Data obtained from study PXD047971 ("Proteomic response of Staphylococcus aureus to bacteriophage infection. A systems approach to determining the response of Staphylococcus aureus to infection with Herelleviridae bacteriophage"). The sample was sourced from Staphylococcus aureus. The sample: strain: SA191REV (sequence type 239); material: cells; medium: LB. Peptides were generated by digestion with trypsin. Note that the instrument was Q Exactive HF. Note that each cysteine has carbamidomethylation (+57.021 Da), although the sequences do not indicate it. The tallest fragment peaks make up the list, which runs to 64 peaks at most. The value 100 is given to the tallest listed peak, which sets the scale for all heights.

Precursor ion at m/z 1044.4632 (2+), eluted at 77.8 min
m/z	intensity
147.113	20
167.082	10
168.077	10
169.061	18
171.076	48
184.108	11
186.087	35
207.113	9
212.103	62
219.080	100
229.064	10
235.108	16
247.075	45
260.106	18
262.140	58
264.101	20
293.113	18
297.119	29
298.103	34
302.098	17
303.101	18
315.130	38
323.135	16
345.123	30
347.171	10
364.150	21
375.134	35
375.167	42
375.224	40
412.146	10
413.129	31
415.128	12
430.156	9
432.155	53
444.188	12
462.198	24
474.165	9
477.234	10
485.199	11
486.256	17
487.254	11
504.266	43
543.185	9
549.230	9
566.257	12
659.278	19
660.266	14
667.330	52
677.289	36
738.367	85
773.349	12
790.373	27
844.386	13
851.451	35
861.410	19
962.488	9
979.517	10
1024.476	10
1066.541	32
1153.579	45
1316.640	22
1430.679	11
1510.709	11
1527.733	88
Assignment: DMQGEPNYSSQIAYEIDK (prob. 99%)
Molecular formula: C89H134N22O34S
Calculated monoisotopic mass: 2086.9154 Da
Share of listed intensity explained: 73%
Bond coverage: 16 of 17
Order taken from the database: D1-M2
Peak assignments: 147.113 y1 | 184.108 internal-PN-CO | 186.087 internal-QG | 207.113 internal-AY-CO | 212.103 internal-PN | 219.080 a2 | 229.064 b2-H2O | 235.108 internal-AY | 247.075 b2 | 260.106 internal-MQ | 262.140 y2 | 293.113 internal-YE | 297.119 internal-QGE-H2O | 315.130 internal-QGE | 364.150 internal-AYE | 375.134 b3 | 375.167 internal-PNY | 375.224 y3 | 415.128 b4-NH3 | 432.155 b4 | 462.198 internal-PNYS | 477.234 internal-IAYE | 486.256 y4-H2O | 504.266 y4 | 543.185 b5-H2O | 549.230 internal-PNYSS | 667.330 y5 | 677.289 internal-PNYSSQ | 738.367 y6 | 851.451 y7 | 962.488 y8-NH3 | 979.517 y8 | 1066.541 y9 | 1153.579 y10 | 1316.640 y11 | 1430.679 y12 | 1510.709 y13-NH3 | 1527.733 y13